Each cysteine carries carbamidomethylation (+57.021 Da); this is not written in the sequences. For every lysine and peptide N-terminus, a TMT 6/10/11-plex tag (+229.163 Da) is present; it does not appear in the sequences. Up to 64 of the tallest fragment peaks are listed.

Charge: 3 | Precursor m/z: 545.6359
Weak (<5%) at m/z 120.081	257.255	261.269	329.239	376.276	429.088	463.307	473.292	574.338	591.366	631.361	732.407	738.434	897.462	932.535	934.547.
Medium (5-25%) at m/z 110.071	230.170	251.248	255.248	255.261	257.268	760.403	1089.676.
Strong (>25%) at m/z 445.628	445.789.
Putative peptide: VSGTGEHFQSK (near certain)
Formula: C66[13C]8H117N17[15N]2O22; Theoretical neutral mass: 1633.8830 Da; Explained intensity: 22%; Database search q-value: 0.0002
Matched peaks: imm H = 110.071; cleaved tag = 230.170; b(6) = 760.403; a(6) = 732.407; y(2) = 463.307; y(4) = 738.434; y(3) = 591.366; b(4) = 574.338; b(5) = 631.361; b(7) = 897.462; y(1) = 376.276; b(1) = 329.239; imm F = 120.081; b(3) = 473.292

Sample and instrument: The sample analysed here came from Cyprinodon variegatus. Sample details: run type: fraction series; material: liver; sex: male; TMT mix: 5 ethinyl estradiol 100 ng/L pools and 5 solvent control (DMSO) pools; time: 7 days exposure. The protease here was trypsin. Mass spectrometer: LTQ Orbitrap Elite.